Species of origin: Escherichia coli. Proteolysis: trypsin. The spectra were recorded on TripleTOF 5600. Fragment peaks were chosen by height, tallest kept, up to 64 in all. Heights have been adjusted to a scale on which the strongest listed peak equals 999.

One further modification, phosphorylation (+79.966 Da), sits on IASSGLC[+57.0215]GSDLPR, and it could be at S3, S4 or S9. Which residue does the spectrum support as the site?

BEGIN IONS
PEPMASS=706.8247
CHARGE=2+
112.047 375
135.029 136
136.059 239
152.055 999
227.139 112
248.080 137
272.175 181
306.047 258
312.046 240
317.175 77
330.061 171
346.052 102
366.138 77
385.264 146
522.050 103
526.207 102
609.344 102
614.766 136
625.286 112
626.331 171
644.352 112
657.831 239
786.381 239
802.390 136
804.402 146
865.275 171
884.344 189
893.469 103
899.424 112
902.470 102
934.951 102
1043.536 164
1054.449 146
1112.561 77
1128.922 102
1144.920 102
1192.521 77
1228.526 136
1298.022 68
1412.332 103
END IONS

There is a fit between y7 at 884.344 and y9 at 1054.449 and S9, and none between y7 at 884.344 and y9 at 1054.449 and S4. y7 at 884.344 and y9 at 1054.449: consistent with S9, not with S3. IASSGLC[+57.0215]GS[+79.9663]DLPR, with S9 as the site.

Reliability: confident
Peak labels:
ion	m/z
y2	272.175
y3	385.264
y11++	614.766
y6-H3PO4	626.331
prec-H3PO4++	657.831
y7-H3PO4	786.381
y7	884.344
y9	1054.449
y11	1228.526